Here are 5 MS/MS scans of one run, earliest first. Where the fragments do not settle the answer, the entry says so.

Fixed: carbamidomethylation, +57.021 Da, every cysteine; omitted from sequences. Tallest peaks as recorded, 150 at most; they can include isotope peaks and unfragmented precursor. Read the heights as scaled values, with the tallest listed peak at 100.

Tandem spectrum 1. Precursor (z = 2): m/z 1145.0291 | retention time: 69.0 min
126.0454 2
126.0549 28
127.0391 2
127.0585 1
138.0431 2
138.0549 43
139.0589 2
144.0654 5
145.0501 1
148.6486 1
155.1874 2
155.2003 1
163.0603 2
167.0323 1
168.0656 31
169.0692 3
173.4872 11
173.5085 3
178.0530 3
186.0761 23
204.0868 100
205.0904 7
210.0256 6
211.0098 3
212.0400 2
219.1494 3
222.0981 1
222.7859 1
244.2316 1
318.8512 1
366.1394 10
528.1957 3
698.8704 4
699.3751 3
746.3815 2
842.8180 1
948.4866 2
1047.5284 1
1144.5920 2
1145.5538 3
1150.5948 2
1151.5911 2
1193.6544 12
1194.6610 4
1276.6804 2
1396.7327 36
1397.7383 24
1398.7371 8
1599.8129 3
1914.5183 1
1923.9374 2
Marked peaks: HexNAc fragment at 138.0549, HexNAc fragment M+1 at 139.0589, HexNAc fragment at 144.0654, HexNAc-2H2O at 168.0656, HexNAc-2H2O M+1 at 169.0692, HexNAc-H2O at 186.0761, HexNAc at 204.0868, HexNAc M+1 at 205.0904, a2 at 219.1494, HexHexNAc at 366.1394, Hex2HexNAc at 528.1957, Y1(2+) at 698.8704, Y1(2+) M+1 at 699.3751, b7 at 746.3815, b9 at 948.4866, b10 at 1047.5284, Y0 at 1193.6544, Y0 M+1 at 1194.6610, Y1 at 1396.7327, Y1 M+1 at 1397.7383, Y1 M+2 at 1398.7371, Y2 at 1599.8129, Y4 at 1923.9374
Best match: VFGSQN[Glycan:HexNAc3Hex3]LTTVK - 90%
PTMs: an N-glycan of composition HexNAc3Hex3 on N6
Cleavages seen: 3 of 10

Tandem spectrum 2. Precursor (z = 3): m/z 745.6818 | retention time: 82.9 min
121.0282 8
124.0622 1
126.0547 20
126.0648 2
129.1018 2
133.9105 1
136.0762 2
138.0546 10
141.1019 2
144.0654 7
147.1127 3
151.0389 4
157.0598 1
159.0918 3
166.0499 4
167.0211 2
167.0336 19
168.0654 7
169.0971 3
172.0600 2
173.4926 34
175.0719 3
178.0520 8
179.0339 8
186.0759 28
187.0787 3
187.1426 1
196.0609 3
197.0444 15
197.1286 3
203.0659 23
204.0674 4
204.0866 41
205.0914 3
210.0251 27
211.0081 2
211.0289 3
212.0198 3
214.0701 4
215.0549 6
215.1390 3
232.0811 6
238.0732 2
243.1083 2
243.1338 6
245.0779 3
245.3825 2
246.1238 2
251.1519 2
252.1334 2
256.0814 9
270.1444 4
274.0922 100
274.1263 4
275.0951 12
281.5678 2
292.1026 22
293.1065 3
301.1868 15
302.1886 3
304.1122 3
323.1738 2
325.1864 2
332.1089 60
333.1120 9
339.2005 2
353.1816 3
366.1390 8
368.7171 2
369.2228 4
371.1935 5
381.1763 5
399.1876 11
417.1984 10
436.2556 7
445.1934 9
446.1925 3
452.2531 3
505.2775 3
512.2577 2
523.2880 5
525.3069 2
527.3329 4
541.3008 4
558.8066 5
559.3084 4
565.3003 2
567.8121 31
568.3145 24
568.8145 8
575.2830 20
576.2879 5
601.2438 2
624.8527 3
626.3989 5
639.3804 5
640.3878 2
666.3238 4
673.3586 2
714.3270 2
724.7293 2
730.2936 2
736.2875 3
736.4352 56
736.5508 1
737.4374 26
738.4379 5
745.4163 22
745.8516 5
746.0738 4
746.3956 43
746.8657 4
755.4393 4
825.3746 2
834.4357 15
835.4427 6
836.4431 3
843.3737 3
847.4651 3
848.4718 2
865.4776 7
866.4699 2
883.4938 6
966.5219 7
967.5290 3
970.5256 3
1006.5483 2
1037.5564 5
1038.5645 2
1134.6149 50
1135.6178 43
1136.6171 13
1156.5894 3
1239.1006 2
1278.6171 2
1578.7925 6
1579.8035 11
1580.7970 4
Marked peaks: y1-H2O at 129.1018, HexNAc fragment at 138.0546, int PA-CO at 141.1019, HexNAc fragment at 144.0654, y1 at 147.1127, HexNAc-2H2O at 168.0654, int PA at 169.0971, a2 at 175.0719, HexNAc-H2O at 186.0759, HexNAc-H2O M+1 at 187.0787, b2 at 203.0659, b2 M+1 at 204.0674, HexNAc at 204.0866, HexNAc M+1 at 205.0914, int EI-CO at 215.1390, int EI at 243.1338, int DE at 245.0779, int PAT-H2O at 252.1334, int PAT at 270.1444, NeuAc-H2O at 274.0922, NeuAc-H2O M+1 at 275.0951, NeuAc at 292.1026, NeuAc M+1 at 293.1065, y3 at 301.1868, y3 M+1 at 302.1886, a3 at 304.1122, int PPQ at 323.1738, b3 at 332.1089, b3 M+1 at 333.1120, int PQL at 339.2005, HexHexNAc at 366.1390, y7(2+) at 368.7171, int PATE at 399.1876, a4 at 417.1984, int PPQL at 436.2556, b4 at 445.1934, b4 M+1 at 446.1925, y11-H2O(2+) at 558.8066, y11-H2O(2+) M+1 at 559.3084, y11(2+) at 567.8121, y11(2+) M+1 at 568.3145, y11(2+) M+2 at 568.8145, y6 at 639.3804, y6 M+1 at 640.3878, b7 at 714.3270, y7 at 736.4352, y7 M+1 at 737.4374, y7 M+2 at 738.4379, b8 at 843.3737, y8-H2O at 847.4651, y8-H2O M+1 at 848.4718, y8 at 865.4776, y9 at 966.5219, y9 M+1 at 967.5290, y10 at 1037.5564, y10 M+1 at 1038.5645, y11 at 1134.6149, y11 M+1 at 1135.6178, y11 M+2 at 1136.6171, b12 at 1278.6171, Y0 at 1578.7925, Y0 M+1 at 1579.8035, Y0 M+2 at 1580.7970
Best match: SDEIPATEPPQLPGK plus O-linked sugar of composition HexNAc1Hex1NeuAc1 (+656.228 Da), site not determined - 90%

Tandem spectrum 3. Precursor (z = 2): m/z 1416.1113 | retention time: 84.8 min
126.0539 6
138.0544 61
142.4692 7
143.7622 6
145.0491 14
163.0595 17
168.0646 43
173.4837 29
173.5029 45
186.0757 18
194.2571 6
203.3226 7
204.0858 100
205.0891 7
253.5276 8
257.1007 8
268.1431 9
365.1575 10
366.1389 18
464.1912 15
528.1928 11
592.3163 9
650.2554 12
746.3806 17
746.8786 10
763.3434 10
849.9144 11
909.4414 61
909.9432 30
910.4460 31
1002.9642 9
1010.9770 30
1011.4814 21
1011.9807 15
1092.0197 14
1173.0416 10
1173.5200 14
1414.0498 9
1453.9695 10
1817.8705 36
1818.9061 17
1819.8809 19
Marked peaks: HexNAc fragment at 138.0544, HexNAc-2H2O at 168.0646, HexNAc-H2O at 186.0757, HexNAc at 204.0858, HexNAc M+1 at 205.0891, HexHexNAc at 366.1389, b3 at 464.1912, Hex2HexNAc at 528.1928, b5 at 650.2554, b6 at 763.3434, Y1(2+) at 909.4414, Y1(2+) M+1 at 909.9432, Y1(2+) M+2 at 910.4460, Y2(2+) at 1010.9770, Y2(2+) M+1 at 1011.4814, Y2(2+) M+2 at 1011.9807, Y3(2+) at 1092.0197, Y4(2+) at 1173.0416, Y1 at 1817.8705
Best match: YYHGELSYLN[Glycan:HexNAc2Hex5]VTR - 90%
PTMs: an N-glycan of composition HexNAc2Hex5 on N10
Cleavages seen: 3 of 12

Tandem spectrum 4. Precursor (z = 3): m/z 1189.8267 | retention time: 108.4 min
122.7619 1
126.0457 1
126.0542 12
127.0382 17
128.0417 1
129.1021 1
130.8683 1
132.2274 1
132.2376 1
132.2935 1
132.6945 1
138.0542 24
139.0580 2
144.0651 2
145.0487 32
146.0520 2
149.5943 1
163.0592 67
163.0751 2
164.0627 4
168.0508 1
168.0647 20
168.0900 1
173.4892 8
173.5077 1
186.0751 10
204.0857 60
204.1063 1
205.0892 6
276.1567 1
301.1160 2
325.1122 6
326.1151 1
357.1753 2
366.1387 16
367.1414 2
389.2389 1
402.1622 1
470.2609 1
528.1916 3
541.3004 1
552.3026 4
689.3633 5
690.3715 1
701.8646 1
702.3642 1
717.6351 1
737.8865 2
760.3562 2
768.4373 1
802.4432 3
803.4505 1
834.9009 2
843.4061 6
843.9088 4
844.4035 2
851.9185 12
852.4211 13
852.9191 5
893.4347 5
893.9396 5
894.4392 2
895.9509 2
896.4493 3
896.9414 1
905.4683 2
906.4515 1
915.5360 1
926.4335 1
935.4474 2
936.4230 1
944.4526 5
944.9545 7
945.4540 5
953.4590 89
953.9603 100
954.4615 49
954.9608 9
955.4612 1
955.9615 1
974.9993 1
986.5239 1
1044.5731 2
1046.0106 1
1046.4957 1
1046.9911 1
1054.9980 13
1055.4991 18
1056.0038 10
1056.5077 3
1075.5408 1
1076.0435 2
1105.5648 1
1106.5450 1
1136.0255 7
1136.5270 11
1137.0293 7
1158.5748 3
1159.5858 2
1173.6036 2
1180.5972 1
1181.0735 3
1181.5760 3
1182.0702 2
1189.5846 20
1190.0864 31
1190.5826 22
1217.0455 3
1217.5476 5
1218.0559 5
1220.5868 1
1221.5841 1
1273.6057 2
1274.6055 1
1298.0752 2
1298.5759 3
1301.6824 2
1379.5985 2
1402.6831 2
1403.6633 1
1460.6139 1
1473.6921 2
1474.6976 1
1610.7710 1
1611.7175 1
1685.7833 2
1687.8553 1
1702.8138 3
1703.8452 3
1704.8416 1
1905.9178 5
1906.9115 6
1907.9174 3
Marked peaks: y1-H2O at 129.1021, HexNAc fragment at 138.0542, HexNAc fragment M+1 at 139.0580, HexNAc fragment at 144.0651, HexNAc-2H2O at 168.0647, HexNAc-H2O at 186.0751, HexNAc at 204.0857, HexNAc M+1 at 205.0892, y2 at 276.1567, b3 at 301.1160, HexHexNAc at 366.1387, HexHexNAc M+1 at 367.1414, y3 at 389.2389, b4 at 402.1622, Hex2HexNAc at 528.1916, y4 at 552.3026, y5 at 689.3633, y5 M+1 at 690.3715, y11(2+) at 701.8646, y11(2+) M+1 at 702.3642, y6 at 802.4432, y6 M+1 at 803.4505, Y0(2+) at 851.9185, Y0(2+) M+1 at 852.4211, Y0(2+) M+2 at 852.9191, y7 at 915.5360, Y1(2+) at 953.4590, Y1(2+) M+1 at 953.9603, Y1(2+) M+2 at 954.4615, Y1(2+) M+3 at 954.9608, y8 at 1044.5731, Y2(2+) at 1054.9980, Y2(2+) M+1 at 1055.4991, Y2(2+) M+2 at 1056.0038, Y2(2+) M+3 at 1056.5077, Y3(2+) at 1136.0255, Y3(2+) M+1 at 1136.5270, Y3(2+) M+2 at 1137.0293, y9 at 1173.6036, Y4(2+) at 1217.0455, Y4(2+) M+1 at 1217.5476, Y4(2+) M+2 at 1218.0559, Y5(2+) at 1298.0752, Y5(2+) M+1 at 1298.5759, y10 at 1301.6824, Y0 at 1702.8138, Y1 at 1905.9178, Y1 M+1 at 1906.9115, Y1 M+2 at 1907.9174
Best match: DN[Glycan:HexNAc2Hex9]ATQEEILHYLEK - 90%
PTMs: an N-glycan of composition HexNAc2Hex9 on N2
Cleavages seen: 10 of 13

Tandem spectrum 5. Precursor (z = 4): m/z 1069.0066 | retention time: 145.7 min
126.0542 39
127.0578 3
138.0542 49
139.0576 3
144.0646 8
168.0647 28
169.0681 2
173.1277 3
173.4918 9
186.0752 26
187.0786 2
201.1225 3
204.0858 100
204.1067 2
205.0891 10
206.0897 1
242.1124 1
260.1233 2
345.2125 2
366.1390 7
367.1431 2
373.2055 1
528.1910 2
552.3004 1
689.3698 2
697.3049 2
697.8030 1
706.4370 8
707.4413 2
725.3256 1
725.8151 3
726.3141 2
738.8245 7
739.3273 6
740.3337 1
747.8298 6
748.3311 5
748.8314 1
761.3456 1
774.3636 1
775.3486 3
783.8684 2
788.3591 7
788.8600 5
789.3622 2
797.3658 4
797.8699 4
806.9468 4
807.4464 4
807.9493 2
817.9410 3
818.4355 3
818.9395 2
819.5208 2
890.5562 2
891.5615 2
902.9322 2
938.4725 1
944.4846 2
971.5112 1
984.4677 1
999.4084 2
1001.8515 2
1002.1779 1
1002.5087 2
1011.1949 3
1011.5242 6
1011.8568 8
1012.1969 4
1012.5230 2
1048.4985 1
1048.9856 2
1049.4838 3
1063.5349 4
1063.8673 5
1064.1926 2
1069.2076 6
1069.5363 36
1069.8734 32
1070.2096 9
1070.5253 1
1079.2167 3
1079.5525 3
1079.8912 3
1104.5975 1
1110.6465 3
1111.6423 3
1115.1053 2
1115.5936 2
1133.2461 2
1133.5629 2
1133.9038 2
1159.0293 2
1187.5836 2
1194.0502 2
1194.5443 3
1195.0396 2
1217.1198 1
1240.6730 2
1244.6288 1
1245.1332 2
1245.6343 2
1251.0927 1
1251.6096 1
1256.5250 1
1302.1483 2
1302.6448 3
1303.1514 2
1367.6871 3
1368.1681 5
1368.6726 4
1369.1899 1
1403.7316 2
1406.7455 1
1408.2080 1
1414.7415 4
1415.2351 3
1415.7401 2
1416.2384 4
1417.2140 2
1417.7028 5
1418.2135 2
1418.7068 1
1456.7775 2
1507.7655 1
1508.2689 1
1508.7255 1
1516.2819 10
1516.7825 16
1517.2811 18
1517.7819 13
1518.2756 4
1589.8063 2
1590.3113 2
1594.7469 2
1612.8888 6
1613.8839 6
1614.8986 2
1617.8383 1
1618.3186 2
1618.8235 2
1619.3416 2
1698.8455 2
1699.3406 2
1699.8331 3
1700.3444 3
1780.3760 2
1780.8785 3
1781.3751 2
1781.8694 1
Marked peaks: none
Best match: not identified

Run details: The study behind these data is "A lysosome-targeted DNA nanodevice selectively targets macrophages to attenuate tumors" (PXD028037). The sample comes from Mus musculus. Protease: trypsin. The mass spectrometer used was Orbitrap Fusion Lumos, with HCD as the fragmentation method.